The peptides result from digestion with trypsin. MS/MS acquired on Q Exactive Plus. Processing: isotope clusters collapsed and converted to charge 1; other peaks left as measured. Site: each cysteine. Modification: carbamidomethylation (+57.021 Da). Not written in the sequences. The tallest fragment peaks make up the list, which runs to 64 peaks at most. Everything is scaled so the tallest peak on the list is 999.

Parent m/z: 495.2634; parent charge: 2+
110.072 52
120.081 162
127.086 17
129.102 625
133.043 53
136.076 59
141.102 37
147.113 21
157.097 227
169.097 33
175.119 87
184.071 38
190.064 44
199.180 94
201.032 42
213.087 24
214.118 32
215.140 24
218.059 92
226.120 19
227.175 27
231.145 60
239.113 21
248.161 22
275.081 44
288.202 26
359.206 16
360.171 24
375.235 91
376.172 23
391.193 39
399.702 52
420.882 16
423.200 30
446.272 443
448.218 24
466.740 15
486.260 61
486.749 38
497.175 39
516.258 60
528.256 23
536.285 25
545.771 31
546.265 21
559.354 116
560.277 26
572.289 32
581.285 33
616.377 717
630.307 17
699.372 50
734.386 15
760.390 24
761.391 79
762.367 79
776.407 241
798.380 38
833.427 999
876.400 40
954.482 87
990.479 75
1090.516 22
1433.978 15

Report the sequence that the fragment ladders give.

For precursor m/z 495.2634 and charge 2+: neutral mass 988.512 Da.

From a start of water plus a proton (19.018), the y ions read from the C-terminal end:
y1 175.119: +156.101 = R
y2 288.202: +113.083 = L/I
y3 375.235: +87.033 = S
y4 446.272: +71.037 = A
y5 559.354: +113.082 = L/I
y6 616.377: +57.023 = G
y7 776.407: +160.030 = C(+57.02)
y8 833.427: +57.020 = G
MH+ exceeds the last y ion by 156.09, corresponding to maybe R, or G + V; order not shown

b fragments, read from the N-terminus, starting with one proton (1.007):
b? 157.097: +156.090 = maybe R, or G + V; order not shown
b? 214.118: +57.021 = G

Partial sequence: <156.090>GCGLASLR. L = Leu or Ile.

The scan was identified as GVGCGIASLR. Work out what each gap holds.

The gap of 156.090 is GV, calculated 156.090.
Whole peptide: calculated 988.512 Da, measured 988.512.

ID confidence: 0.99
Fragment assignments: a2 129.102, imm C(cam) 133.043, b2 157.097, y1 175.119, int. GC-CO 190.064, b3 214.118, int. GC 218.059, int. GCG 275.081, y2 288.202, y3 375.235, y4 446.272, prec-H2O++ 486.260, prec-NH3++ 486.749, y5 559.354, y6 616.377, y7 776.407, y8 833.427